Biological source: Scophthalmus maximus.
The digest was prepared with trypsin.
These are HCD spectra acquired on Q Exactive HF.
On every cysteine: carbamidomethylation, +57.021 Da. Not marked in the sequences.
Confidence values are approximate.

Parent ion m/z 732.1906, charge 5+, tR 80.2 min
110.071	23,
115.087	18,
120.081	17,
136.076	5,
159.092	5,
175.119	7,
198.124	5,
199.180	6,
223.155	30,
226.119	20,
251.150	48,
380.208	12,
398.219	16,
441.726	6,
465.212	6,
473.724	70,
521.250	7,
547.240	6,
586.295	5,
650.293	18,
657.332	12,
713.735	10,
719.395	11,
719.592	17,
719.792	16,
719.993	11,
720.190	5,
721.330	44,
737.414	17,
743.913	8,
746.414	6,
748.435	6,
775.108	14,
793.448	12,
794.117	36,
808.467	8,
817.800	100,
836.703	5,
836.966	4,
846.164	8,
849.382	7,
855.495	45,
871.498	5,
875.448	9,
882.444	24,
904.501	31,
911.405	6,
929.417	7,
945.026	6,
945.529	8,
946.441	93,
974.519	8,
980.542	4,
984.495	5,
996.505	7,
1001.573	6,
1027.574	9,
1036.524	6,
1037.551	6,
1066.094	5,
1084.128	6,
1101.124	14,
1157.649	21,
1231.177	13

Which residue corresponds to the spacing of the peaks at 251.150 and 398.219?
Delta = 147.069; match: phenylalanine (F) (residue mass 147.068).

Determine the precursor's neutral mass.
It comes to 3655.917 Da, via (m/z − 1.00728) × 5.

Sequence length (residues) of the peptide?
A total of 33 residues.

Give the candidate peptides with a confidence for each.
1. HIFPPNLERPTLAVVGFIHALGAIM[Oxidation]PQAEM[Oxidation]QAR	near certain

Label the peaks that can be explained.
- y1, 175.119
- y4, 521.250
- y5, 650.293
- y6, 721.330
- y7, 849.382
- y8, 946.441
- y8(2+), 473.724
- y9(2+), 547.240
- y19(2+), 1036.524
- b2, 251.150
- b3, 398.219
- b13(2+), 743.913
- b14(2+), 793.448
- b16(2+), 871.498
- b17(2+), 945.026
- b18(2+), 1001.573
- b19(3+), 713.735
- b20(3+), 737.414
- b21(3+), 775.108
- b22(3+), 794.117
- b23(3+), 817.800
- b24(3+), 855.495
- b25(3+), 904.501
- y5-CH4SO, 586.295
- y6-CH4SO, 657.332
- y8-CH4SO, 882.444
- y8-NH3, 929.417
- y8-CH4SO(2+), 441.726
- y8-NH3(2+), 465.212
- b3-H2O, 380.208
- a2, 223.155
- p-CH4SO(5+), 719.395
- PQ-CO internal, 198.124
- PQ internal, 226.119
- immonium H, 110.071
- immonium F, 120.081
- p-CH4SO(5+) 13C, 719.592
- p-CH4SO(5+) 13C2, 719.792
- p-CH4SO(5+) 13C3, 719.993
- b17(2+) 13C, 945.529